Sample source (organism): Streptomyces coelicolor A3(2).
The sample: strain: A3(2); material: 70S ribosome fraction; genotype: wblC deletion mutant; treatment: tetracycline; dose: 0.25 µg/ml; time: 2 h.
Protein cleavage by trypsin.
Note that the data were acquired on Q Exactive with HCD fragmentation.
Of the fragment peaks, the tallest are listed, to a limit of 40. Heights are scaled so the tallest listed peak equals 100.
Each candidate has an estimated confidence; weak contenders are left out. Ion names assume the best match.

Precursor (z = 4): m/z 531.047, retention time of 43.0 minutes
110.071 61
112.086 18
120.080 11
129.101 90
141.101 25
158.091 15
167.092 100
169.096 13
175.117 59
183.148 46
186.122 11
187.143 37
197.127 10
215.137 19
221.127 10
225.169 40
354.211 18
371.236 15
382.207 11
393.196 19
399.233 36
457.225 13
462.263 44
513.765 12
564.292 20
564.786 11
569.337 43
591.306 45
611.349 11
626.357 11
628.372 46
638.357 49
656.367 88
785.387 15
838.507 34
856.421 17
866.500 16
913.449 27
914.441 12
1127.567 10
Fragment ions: 175.117 (y1 +R), 462.263 (y4 +TSV), 591.306 (y5 +E), 785.387 (y6 +H[Carbamidomethyl]), 393.196 (y6++), 856.421 (y7 +A), 913.449 (y8 +G), 457.225 (y8++), 513.765 (y9++ +L), 1127.567 (y10 +T), 564.292 (y10++), 399.233 (b3 +RIE), 569.337 (b5 +LG), 656.367 (b6 +S), 866.500 (b8 +PI), 158.091 (y1-NH3), 382.207 (b3-NH3), 638.357 (b6-H2O), 371.236 (a3), 628.372 (a6), 838.507 (a8), 187.143 (internal TL-CO), 197.127 (internal TL-H2O), 215.137 (internal TL), 110.071 (imm H), 112.086 (imm R-NH3)
Interpretation: RIELGSPIKTLGAH[Carbamidomethyl]ETSVR (90%)
Chemical formula: C91H157N29O29
Monoisotopic mass: 2120.1702 Da
Intensity explained: 66%
Cleavages seen: 12 of 18
From protein: Large ribosomal subunit protein bL9 (rplI, Q9X8U5)
Residues: 114-132
Residues the ladder does not order: R1-E3, L4-G5, P7-I8, T16-V18